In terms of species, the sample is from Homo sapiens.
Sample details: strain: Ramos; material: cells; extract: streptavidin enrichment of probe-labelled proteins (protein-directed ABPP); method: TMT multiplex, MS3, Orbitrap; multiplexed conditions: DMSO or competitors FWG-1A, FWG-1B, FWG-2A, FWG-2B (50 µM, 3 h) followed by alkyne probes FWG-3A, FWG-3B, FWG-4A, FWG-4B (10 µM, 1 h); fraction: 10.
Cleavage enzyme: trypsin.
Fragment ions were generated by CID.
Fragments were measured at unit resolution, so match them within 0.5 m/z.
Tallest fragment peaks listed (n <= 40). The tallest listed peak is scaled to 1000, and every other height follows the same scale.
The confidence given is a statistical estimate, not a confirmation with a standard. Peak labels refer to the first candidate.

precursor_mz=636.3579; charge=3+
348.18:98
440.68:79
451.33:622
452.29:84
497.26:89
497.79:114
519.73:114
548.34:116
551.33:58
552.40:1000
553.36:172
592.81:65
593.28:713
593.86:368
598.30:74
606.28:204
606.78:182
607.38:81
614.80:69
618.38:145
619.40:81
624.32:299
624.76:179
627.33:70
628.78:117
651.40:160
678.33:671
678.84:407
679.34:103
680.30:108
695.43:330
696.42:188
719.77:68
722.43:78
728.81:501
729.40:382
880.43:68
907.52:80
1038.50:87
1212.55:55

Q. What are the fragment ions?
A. 552.40 -> y_2, 593.28 -> b_7²⁺, 678.33 -> b_9²⁺, 451.33 -> y_1, 728.81 -> b_10²⁺, 553.36 -> y_2 isotope, 651.40 -> y_3, 628.78 -> b_8²⁺, 519.73 -> b_6²⁺, 1038.50 -> b_6, 452.29 -> y_1 isotope, 907.52 -> b_5, 722.43 -> y_4, 627.33 -> b_3-H2O, 719.77 -> b_10-H2O²⁺

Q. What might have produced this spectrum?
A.
1. [TMTpro]-LNIFDMM[Oxidation]AVTK[TMTpro], probability 95%

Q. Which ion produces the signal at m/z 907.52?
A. The ion at m/z 907.52 is b_5, corresponding to the first 5 residues (LNIFD), charge 1+.